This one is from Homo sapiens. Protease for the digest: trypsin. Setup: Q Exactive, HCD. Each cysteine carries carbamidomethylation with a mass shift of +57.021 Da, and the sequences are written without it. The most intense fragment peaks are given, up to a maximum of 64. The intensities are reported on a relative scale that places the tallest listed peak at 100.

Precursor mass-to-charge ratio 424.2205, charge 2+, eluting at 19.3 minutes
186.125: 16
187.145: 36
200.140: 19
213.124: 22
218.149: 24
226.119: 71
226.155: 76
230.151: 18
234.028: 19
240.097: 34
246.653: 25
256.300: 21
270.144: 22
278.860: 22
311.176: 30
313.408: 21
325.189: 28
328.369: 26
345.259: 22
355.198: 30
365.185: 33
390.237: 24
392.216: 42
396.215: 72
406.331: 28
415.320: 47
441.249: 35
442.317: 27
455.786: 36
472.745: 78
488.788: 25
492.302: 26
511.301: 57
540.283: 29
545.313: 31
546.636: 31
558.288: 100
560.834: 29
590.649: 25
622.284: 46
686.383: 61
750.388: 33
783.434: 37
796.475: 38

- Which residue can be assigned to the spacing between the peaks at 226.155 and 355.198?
  The distance between the peaks is 129.043, which fits the residue mass of glutamate (E), 129.043.

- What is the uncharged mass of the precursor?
  846.426 Da [(m/z − 1.00728) × 2].

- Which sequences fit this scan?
  PKEQM[Oxidation]AK
Probability: 0.98

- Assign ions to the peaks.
  y2 = 218.149 | y3 = 365.185 | y5 = 622.284 | y6 = 750.388 | b2 = 226.155 | b3 = 355.198 | y2-H2O = 200.140 | y5-CH4SO = 558.288 | y6-CH4SO = 686.383

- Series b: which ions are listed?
  b2 and b3.

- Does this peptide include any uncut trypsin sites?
  1 (after K2).

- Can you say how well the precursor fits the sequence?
  The calculated m/z is 424.2207, so the error is -0.6 ppm.

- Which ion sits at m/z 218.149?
  You are looking at y2 at m/z 218.149, which corresponds to the last 2 residues (AK), charge 1+.